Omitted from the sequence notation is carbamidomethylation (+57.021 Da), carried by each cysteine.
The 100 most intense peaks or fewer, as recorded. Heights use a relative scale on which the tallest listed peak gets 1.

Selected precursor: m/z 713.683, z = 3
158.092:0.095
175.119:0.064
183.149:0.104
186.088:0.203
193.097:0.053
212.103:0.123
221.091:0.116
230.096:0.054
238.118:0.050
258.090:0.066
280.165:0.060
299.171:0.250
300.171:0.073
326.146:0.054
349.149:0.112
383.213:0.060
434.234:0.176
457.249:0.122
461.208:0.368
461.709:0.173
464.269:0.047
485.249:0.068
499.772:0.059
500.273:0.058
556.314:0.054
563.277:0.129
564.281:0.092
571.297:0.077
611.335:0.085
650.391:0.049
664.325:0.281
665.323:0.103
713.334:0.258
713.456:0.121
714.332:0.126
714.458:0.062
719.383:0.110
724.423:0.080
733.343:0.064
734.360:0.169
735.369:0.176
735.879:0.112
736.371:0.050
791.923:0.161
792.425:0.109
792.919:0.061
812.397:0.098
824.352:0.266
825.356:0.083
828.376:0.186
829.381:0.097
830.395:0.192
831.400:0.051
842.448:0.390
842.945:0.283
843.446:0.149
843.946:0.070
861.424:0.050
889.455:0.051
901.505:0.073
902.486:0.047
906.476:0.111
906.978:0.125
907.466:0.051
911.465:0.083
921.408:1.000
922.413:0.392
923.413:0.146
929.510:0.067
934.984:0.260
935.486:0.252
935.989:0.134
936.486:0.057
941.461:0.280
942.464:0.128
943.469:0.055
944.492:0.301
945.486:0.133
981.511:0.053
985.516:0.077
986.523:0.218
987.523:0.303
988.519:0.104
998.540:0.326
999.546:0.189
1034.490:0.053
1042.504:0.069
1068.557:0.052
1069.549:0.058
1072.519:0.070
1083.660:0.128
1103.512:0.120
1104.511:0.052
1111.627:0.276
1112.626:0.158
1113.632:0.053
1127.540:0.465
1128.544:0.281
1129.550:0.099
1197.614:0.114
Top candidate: YGQTIRP(ox)ICLPCTEGTTR (likely)
Measured neutral mass: 2138.027 Da
Peak annotations:
ion	m/z
y8	921.408
y8 isotope	922.413
y8²⁺	461.208
y6	664.325
y7	824.352
y4	434.234
y8²⁺ isotope	461.709
y8 2nd isotope	923.413
b5	563.277
b2	221.091
b3	349.149
b6	719.383
y6 isotope	665.323
y1-NH3	158.092
b5 isotope	564.281
y7 isotope	825.356
y1	175.119
a2	193.097
y9	1034.490

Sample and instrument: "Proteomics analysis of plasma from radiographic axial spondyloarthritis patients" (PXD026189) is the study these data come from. Sample species: Homo sapiens. Sample details: material: depleted plasma; time: baseline; treatment: none (pre-treatment); clinical group: axial spondyloarthritis, non-responder. Digestion enzyme: trypsin. The spectra were recorded on Q Exactive HF.